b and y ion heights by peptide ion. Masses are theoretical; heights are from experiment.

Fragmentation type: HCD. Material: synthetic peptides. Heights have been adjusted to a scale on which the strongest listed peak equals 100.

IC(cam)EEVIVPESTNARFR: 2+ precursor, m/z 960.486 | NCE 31
175.119 17 y1
274.122 15 b2
322.187 7 y2
403.165 12 b3
532.207 28 b4
539.275 27 y9 2+
588.810 15 y10 2+
631.276 54 b5
645.352 10 y11 2+
694.886 48 y12 2+
744.360 34 b6
759.407 42 y13 2+
823.928 18 y14 2+
843.428 16 b7
851.448 25 y7
903.944 23 y15 2+
1077.544 100 y9
1176.612 28 y10
1289.696 14 y11
1388.765 7 y12
1745.853 7 b15

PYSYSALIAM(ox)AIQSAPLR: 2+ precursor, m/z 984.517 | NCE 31
175.119 27 y1
261.123 64 b2
348.155 73 b3
385.256 53 y3
543.325 36 y5
669.288 26 b6
671.383 42 y6
782.372 44 b7
784.468 23 y7
855.505 45 y8
895.456 40 b8
966.493 25 b9
1073.577 100 y10
1186.661 68 y11
1299.745 46 y12
1370.782 24 y13
1457.814 36 y14

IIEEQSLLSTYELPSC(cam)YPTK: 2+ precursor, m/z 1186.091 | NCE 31
147.113 1 y1
227.175 10 b2
248.160 2 y2
345.213 29 y3
356.218 10 b3
485.261 9 b4
508.277 13 y4
613.319 7 b5
668.307 7 y5
700.351 19 b6
755.339 2 y6
813.435 11 b7
852.392 100 y7
926.519 6 b8
965.476 24 y8
1094.519 17 y9
1257.582 24 y10
1358.630 18 y11
1445.662 50 y12
1558.746 23 y13
1671.830 3 y14
1758.862 6 y15

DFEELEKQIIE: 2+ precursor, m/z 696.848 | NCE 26
148.060 49 y1
261.145 100 y2
263.103 29 b2
374.229 3 y3
392.145 19 b3
436.758 1 y7 2+
446.208 2 b7 2+
502.287 3 y4
510.238 54 b8 2+
521.188 22 b4
565.801 2 y9 2+
566.780 20 b9 2+
623.322 4 b10 2+
630.382 14 y5
634.272 13 b5
759.425 18 y6
763.314 18 b6
872.509 13 y7
891.409 14 b7
1019.468 68 b8
1130.594 7 y9
1132.552 94 b9
1245.636 9 b10

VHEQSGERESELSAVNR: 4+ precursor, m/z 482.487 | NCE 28
175.119 5 y1
194.619 2 y3 2+
230.137 3 y4 2+
237.135 21 b2
273.653 6 y5 2+
289.162 20 y2
330.195 1 y6 2+
366.177 7 b3
388.230 47 y3
423.522 1 b11 3+
459.267 42 y4
462.220 1 b8 2+
490.227 4 b13 3+
494.236 4 b4
526.741 4 b9 2+
546.299 55 y5
546.929 1 b15 3+
570.257 13 b10 2+
581.268 1 b5
634.779 100 b11 2+
638.289 1 b6
645.326 1 y11 2+
659.383 4 y6
673.837 1 y12 2+
691.321 23 b12 2+
734.837 8 b13 2+
767.332 1 b7
770.355 2 b14 2+
1268.550 2 b11

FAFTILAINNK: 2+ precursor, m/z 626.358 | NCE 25
147.113 1 y1
219.113 42 b2
261.156 5 y2
366.181 19 b3
375.199 21 y3
393.248 2 y7 2+
443.771 1 y8 2+
467.229 19 b4
488.283 25 y4
517.306 16 y9 2+
559.320 55 y5
580.313 12 b5
672.404 100 y6
693.397 5 b6
764.434 6 b7
785.488 45 y7
877.518 2 b8
886.536 56 y8
1033.604 50 y9
1104.641 9 y10

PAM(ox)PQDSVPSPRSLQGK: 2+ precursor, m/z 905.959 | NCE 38
147.113 3 y1
169.097 49 b2
204.134 3 y2
316.133 45 b3
485.277 3 y9 2+
656.271 4 b6
748.397 4 y14 2+
785.463 10 y7
872.495 3 y8
969.548 100 y9
1068.616 4 y10
1155.648 27 y11
1270.675 18 y12
1495.786 39 y14

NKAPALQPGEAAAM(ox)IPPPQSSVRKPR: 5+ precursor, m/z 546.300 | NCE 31
175.119 3 y1
243.145 2 b2
272.172 1 y2
298.182 5 b6 2+
314.182 3 b3
362.211 4 b7 2+
384.560 5 y10 3+
411.235 3 b4
416.911 14 y11 3+
482.272 24 b5
527.809 6 y9 2+
576.336 19 y10 2+
595.356 18 b6
610.325 5 b13 2+
624.862 100 y11 2+
669.026 25 y19 3+
681.404 11 y12 2+
723.415 10 b7
754.922 5 y13 2+
790.440 7 y14 2+
825.959 5 y15 2+
861.478 3 y16 2+

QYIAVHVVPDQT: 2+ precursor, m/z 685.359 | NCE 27
120.066 5 y1
248.124 14 y2
292.129 12 b2
356.692 1 b6 2+
363.151 5 y3
398.203 1 y7 2+
405.213 7 b3
406.227 1 b7 2+
455.761 1 b8 2+
460.204 100 y4
476.250 3 b4
504.287 1 b9 2+
559.272 11 y5
561.801 2 b10 2+
575.319 3 b5
625.830 3 b11 2+
658.341 1 y6
712.378 8 b6
795.400 9 y7
811.446 22 b7
910.515 65 b8
965.505 9 y9
1007.567 1 b9
1078.589 13 y10
1122.594 8 b10
1241.652 2 y11
1250.653 2 b11

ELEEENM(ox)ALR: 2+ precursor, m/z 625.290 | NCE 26
175.119 64 y1
243.134 69 b2
288.203 15 y2
359.240 27 y3
372.177 25 b3
620.318 65 y5
749.361 70 y6
878.404 100 y7
1007.446 80 y8

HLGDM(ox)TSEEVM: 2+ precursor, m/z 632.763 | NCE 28
150.058 44 y1
249.127 23 y2
251.150 2 b2
336.145 3 b6 2+
379.661 2 b7 2+
423.199 2 b4
444.182 4 b8 2+
508.703 18 b9 2+
558.237 2 b10 2+
570.234 4 b5
671.282 15 b6
758.314 12 b7
887.356 27 b8
1016.399 100 b9
1115.467 28 b10

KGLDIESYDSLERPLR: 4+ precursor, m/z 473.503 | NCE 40
175.119 58 y1
186.124 3 b2
193.132 1 y3 2+
271.182 23 y4 2+
288.203 9 y2
299.208 18 b3
335.703 6 y5 2+
385.256 29 y3
392.245 10 y6 2+
414.235 67 b4
435.761 100 y7 2+
493.275 66 y8 2+
527.319 37 b5
541.357 4 y4
574.807 33 y9 2+
618.323 69 y10 2+
656.361 9 b6
670.399 1 y5
682.844 9 y11 2+
743.393 4 b7
985.543 1 y8